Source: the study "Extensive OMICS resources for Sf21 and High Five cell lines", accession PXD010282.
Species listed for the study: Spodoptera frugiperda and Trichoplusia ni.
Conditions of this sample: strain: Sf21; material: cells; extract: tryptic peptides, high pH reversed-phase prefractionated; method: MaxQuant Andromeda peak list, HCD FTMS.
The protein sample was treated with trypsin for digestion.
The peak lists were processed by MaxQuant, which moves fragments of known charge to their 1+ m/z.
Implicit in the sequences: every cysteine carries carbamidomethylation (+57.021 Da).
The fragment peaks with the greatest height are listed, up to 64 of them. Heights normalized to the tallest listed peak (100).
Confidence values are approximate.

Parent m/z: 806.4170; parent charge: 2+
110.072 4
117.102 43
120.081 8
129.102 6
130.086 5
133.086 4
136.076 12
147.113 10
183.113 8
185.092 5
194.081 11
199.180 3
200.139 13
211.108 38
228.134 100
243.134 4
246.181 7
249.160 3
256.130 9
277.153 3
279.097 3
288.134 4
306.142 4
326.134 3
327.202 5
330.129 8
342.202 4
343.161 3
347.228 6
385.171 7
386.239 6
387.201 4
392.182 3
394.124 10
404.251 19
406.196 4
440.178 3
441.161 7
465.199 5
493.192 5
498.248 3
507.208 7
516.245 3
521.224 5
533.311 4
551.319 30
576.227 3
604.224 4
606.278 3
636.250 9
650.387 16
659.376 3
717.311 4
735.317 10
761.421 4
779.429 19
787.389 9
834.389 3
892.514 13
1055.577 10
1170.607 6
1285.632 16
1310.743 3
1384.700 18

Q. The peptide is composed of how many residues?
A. 14 residues in total.

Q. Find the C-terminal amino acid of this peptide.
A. The residue is lysine (K).

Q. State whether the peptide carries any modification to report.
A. None.

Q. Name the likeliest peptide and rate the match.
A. VQVDDYIEVFGTVK
Probability: 99%

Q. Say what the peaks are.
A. b(2) at 228.134 | b(2)-NH3 at 211.108 | y(5) at 551.319 | y(7) at 779.429 | y(4) at 404.251 | y(12) at 1384.700 | y(11) at 1285.632 | y(6) at 650.387 | y(8) at 892.514 | a(2) at 200.139 | Y immonium at 136.076 | internal DDY at 394.124 | y(1) at 147.113 | y(9) at 1055.577 | F immonium at 120.081 | internal VDD at 330.129 | y(2) at 246.181 | internal DDYI at 507.208 | y(1)-H2O at 129.102 | y(10) at 1170.607 | y(4)-H2O at 386.239 | y(3) at 347.228 | internal VDDY at 493.192 | internal DYIE at 521.224 | b(3) at 327.202 | y(1)-NH3 at 130.086 | internal IEV at 342.202 | internal IE at 243.134 | y(7)-H2O at 761.421 | internal FGT-H2O at 288.134 | internal YIE at 406.196 | internal FGT at 306.142 | y(5)-H2O at 533.311 | internal QVD at 343.161 | internal DY at 279.097 | internal YI at 277.153 | internal DYI at 392.182 | internal YI-CO at 249.160

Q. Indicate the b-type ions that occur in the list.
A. b2 and b3.

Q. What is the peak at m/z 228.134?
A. The peak at m/z 228.134 is the ion b(2), which here means the first 2 residues (VQ), charge 1+.

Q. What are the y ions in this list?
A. y1, y2, y3, y4, y5, y6, y7, y8, y9, y10, y11 and y12.

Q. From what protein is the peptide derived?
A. Replication protein A 32 kDa subunit (LOC118269374, A0A2H1WZS3, Spodoptera frugiperda), residues 112 to 125.